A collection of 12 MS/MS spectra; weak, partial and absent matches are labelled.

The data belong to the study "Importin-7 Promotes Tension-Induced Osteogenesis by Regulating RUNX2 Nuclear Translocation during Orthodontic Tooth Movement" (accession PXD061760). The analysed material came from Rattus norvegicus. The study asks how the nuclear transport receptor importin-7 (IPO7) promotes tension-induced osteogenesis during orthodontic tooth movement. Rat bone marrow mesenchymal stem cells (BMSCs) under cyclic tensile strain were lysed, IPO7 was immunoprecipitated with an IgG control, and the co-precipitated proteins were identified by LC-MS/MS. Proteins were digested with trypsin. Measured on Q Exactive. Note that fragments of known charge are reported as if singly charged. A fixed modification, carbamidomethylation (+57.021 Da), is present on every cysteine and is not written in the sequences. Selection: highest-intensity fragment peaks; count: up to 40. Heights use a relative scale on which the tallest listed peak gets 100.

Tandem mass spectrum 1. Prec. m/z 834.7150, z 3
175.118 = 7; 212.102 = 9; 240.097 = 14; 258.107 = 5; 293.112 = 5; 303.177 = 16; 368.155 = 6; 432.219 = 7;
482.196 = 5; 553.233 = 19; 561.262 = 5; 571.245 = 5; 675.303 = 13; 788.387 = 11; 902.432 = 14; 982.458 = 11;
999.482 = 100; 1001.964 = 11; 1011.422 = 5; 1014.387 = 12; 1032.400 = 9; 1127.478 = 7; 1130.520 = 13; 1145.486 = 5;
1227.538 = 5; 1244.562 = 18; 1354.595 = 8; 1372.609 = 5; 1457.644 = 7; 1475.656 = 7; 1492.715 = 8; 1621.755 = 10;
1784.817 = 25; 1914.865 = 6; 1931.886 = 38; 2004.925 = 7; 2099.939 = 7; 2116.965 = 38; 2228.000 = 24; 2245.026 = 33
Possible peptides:
* EQQNAFYEILNMPNLNEEQR plus a sodium ion in place of a proton (+21.982 Da), site not determined (90%)
Measured neutral mass: 2501.123 Da
Fragment assignments: y1 175.118 | int PN 212.102 | b2-18 240.097 | b2 258.107 | y2 303.177 | b3-18 368.155 | y3 432.219 | b4-18 482.196 | b5-18 553.233 | y4 561.262 | b5 571.245 | y5 675.303 | y6 788.387 | y7 902.432 | y8-17 982.458 | y8 999.482 | y16^2+ 1001.964 | b8-18 1014.387 | b8 1032.400 | b9-18 1127.478 | y9 1130.520 | b9 1145.486 | y10-17 1227.538 | y10 1244.562 | b11-18 1354.595 | b11 1372.609 | y13 1621.755 | y14 1784.817 | y15-17 1914.865 | y15 1931.886 | y17-17 2099.939 | y17 2116.965 | y18-17 2228.000 | y18 2245.026

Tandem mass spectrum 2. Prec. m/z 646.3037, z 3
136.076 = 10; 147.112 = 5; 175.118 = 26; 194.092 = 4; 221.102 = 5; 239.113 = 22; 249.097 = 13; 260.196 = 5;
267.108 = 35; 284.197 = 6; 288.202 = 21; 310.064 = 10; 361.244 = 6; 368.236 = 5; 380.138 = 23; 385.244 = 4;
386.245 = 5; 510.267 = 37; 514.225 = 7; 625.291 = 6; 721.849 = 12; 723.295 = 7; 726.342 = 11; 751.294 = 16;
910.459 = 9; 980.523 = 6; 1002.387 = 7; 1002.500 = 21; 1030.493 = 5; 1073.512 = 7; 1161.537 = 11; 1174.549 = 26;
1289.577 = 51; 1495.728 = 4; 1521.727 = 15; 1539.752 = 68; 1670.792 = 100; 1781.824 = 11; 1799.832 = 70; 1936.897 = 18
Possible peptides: unassigned
Measured neutral mass: 1935.889 Da

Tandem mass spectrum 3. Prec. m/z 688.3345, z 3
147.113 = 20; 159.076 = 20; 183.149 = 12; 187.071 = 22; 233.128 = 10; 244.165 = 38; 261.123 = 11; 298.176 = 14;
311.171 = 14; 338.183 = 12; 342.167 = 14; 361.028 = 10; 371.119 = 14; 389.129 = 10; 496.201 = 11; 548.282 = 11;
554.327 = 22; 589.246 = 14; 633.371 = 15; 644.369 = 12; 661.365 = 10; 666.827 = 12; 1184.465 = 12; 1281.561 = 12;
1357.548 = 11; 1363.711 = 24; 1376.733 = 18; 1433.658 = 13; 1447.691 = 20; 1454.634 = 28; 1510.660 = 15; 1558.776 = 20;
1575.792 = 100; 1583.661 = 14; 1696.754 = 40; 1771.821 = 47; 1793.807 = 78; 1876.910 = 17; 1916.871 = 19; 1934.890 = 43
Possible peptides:
* GEDSVPDTVHHVVVPVNPK with a calcium ion in place of two protons (+37.947 Da); the site is not settled (40%)
Measured neutral mass: 2061.982 Da
Fragment assignments: y1 147.113 | a2 159.076 | b2 187.071 | y2 244.165 | int PVN 311.171 | int TVH 338.183 | b4-18 371.119 | b4 389.129 | y5 554.327 | y14-17 1558.776 | y14 1575.792 | y17 1876.910 | b18 1916.871

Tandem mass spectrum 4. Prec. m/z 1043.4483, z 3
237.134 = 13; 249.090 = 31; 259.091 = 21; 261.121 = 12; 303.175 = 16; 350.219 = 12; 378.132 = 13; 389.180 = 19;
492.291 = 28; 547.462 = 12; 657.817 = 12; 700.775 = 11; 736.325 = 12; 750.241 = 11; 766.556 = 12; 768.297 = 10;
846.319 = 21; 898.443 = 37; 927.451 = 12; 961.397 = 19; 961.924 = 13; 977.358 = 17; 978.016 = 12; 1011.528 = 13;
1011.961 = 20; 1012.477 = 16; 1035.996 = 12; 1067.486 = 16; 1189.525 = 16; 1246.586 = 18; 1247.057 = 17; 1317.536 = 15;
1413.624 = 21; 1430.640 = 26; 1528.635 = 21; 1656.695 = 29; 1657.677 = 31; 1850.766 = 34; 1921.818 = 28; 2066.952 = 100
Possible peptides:
* M[+15.9949]TEEEVEMLVAGHEDSN[-17.0265]GCINYEAFVR (35%)
Measured neutral mass: 3127.323 Da
Fragment assignments: b2 249.090 | b3 378.132 | y4 492.291 | b7-18 846.319 | y7 898.443 | y17^2+ 961.397 | b8-18 977.358 | y8 1011.528 | y19^2+ 1067.486 | b10-18 1189.525 | y22^2+ 1247.057 | y14 1656.695 | y16 1850.766 | y17 1921.818

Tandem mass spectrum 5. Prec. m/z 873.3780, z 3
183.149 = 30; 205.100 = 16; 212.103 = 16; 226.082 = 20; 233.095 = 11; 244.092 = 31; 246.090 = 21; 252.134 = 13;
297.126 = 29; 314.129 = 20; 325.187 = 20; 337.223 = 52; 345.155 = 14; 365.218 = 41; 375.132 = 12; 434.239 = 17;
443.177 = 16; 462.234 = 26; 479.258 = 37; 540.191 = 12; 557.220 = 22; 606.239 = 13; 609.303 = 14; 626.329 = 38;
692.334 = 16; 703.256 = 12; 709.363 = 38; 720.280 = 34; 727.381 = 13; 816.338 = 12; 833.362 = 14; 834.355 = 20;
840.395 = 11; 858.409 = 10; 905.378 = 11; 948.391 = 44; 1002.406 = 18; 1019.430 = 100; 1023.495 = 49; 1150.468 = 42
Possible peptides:
* NPTDEYLDAMMNEAPGPINFTMF (90%)
Intensity explained: 70%
Measured neutral mass: 2617.112 Da
Specificity: one end was not made by the enzyme
Fragment assignments: int TM-28 205.100 | b2 212.103 | int NE-18 226.082 | int TM 233.095 | int NE 244.092 | int MN 246.090 | int PGP 252.134 | y2 297.126 | int PIN 325.187 | int PGPI 365.218 | int MNE 375.132 | int PTDE 443.177 | int PGPIN 479.258 | b5-17 540.191 | b5 557.220 | int PTDEY 606.239 | int PGPINF 626.329 | b6-17 703.256 | b6 720.280 | b7-17 816.338 | b7 833.362 | b8 948.391 | b9-17 1002.406 | b9 1019.430 | y9 1023.495 | b10 1150.468

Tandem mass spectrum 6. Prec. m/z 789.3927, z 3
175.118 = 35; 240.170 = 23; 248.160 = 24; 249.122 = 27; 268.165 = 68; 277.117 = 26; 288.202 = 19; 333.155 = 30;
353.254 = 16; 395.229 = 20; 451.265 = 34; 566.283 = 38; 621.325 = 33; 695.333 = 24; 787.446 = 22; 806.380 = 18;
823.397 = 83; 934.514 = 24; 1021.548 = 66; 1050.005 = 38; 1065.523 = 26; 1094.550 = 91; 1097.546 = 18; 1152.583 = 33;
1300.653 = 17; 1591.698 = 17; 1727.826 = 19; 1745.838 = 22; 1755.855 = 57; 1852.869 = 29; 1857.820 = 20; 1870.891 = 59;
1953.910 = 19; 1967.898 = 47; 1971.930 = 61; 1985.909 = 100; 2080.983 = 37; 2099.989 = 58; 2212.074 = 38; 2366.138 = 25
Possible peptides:
* GPLLDDGALLQAVSAGAASPEFTK with a potassium ion in place of a proton (+37.956 Da) (unlocalised) (40%)
Measured neutral mass: 2365.156 Da
Fragment assignments: a3 240.170 | y2 248.160 | int FT 249.122 | b3 268.165 | int EF 277.117 | y3 395.229 | y5 621.325 | y21^2+ 1050.005 | y11 1065.523 | y22-18^2+ 1097.546 | b19-18 1727.826 | b19 1745.838 | y19-18 1852.869 | y19 1870.891 | b21-18 1953.910 | y20-18 1967.898 | b21 1971.930 | y20 1985.909 | y21-18 2080.983 | y22 2212.074

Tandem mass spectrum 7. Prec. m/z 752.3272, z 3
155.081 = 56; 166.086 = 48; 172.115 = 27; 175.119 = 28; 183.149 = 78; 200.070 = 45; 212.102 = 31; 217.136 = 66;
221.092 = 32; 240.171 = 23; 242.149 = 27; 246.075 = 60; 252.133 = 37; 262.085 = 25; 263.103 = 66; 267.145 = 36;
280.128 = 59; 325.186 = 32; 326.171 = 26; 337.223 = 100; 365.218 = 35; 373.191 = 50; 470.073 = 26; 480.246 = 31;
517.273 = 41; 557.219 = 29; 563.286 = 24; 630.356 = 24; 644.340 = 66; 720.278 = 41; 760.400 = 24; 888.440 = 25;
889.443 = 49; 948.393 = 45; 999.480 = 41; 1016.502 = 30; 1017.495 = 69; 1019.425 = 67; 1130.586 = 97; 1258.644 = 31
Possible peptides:
* NPTDEYLDAMM[+15.9949]NEAPGPINF (55%)
* NPTDEYLDAM[+15.9949]MNEAPGPINF (35%)
Measured neutral mass: 2253.960 Da
Fragment assignments (best match): y1 166.086 | b2 212.102 | int PGP 252.133 | y2-17 263.103 | y2 280.128 | int PIN 325.186 | int PGPI 365.218 | b5 557.219 | y6 644.340 | b6 720.278 | b8 948.393 | b9 1019.425

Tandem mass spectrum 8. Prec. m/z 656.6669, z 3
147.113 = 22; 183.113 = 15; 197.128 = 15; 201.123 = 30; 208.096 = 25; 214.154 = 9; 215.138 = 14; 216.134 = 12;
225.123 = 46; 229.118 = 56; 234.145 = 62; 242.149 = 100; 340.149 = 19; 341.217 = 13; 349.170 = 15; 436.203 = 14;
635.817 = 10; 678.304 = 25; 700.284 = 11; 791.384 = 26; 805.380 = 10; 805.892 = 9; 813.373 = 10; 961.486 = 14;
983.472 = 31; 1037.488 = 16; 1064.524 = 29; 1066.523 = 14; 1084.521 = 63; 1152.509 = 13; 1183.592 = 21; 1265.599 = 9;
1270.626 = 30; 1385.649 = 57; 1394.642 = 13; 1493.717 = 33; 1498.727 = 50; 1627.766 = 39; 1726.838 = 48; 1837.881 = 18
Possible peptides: no peptide assigned
Measured neutral mass: 1966.979 Da

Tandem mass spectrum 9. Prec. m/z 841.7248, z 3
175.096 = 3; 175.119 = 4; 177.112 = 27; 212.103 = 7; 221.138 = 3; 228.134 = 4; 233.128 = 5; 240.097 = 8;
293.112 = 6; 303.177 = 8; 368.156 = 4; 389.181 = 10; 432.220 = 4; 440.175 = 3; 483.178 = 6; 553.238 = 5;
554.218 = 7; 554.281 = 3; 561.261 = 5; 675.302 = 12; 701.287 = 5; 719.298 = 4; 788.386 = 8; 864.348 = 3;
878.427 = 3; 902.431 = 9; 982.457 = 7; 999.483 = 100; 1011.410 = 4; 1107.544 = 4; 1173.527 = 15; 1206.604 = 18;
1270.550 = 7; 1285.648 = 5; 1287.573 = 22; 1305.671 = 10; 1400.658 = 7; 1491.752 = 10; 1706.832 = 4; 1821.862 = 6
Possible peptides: none found
Measured neutral mass: 2522.153 Da

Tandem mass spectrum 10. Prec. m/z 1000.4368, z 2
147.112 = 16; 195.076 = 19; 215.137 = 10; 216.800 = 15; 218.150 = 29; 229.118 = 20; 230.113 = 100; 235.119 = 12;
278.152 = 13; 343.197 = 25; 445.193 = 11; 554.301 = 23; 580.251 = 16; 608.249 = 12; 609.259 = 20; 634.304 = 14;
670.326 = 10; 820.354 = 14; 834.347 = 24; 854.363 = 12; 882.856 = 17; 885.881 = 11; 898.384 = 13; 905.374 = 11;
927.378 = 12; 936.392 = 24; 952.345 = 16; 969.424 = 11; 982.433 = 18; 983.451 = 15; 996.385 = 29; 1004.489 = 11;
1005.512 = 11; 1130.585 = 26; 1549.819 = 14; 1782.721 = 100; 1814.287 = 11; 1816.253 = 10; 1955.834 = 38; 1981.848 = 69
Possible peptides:
* TQLEELEDELQATEDAK and a calcium ion in place of two protons (+37.947 Da), position not fixed by the fragments (40%)
Measured neutral mass: 1998.859 Da
Fragment assignments: y1 147.112 | y2 218.150 | b2 230.113 | b3 343.197 | y4-17 445.193 | y6 634.304 | y15^2+ 885.881 | b8 996.385 | y9 1004.489 | b15 1782.721

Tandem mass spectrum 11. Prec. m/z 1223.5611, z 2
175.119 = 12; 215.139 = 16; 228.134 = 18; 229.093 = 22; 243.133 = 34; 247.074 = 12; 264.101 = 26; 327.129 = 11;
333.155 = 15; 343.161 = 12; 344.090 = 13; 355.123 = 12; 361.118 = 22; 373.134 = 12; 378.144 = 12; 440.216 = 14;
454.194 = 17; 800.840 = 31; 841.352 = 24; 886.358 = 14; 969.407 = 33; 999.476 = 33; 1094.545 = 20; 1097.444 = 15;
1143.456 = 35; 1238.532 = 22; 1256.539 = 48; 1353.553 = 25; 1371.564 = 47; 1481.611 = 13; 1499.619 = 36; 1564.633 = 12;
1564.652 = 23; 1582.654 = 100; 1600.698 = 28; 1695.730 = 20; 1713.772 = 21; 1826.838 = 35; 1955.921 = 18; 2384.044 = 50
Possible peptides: unidentified
Measured neutral mass: 2445.108 Da

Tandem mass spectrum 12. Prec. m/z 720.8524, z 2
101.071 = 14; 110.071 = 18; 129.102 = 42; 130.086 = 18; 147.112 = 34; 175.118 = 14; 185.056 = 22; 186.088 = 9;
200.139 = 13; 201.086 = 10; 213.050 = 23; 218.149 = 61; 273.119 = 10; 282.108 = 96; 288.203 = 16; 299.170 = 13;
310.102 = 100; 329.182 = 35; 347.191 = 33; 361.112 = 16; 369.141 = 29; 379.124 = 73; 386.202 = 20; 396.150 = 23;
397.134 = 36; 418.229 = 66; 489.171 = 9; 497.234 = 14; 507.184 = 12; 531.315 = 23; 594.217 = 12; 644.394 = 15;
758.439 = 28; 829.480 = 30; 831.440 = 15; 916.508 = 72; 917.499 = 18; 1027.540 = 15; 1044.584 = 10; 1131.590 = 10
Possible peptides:
* D[-18.0106]DPSQSANLLAEAK (45%)
* DD[-18.0106]PSQSANLLAEAK (45%)
Measured neutral mass: 1439.690 Da
Fragment assignments (best match): imm(Q) 101.071 | y1-18 129.102 | y1-17 130.086 | y1 147.112 | a2 185.056 | int AN 186.088 | y2-18 200.139 | int AE 201.086 | b2 213.050 | y2 218.149 | int SAN 273.119 | a3 282.108 | int ANL 299.170 | b3 310.102 | y3-18 329.182 | y3 347.191 | a4 369.141 | b4-18 379.124 | int SANL 386.202 | b4 397.134 | y4 418.229 | b5-18 507.184 | y5 531.315 | b6-18 594.217 | y6 644.394 | y7 758.439 | y8 829.480 | y9 916.508 | y10-17 1027.540 | y11 1131.590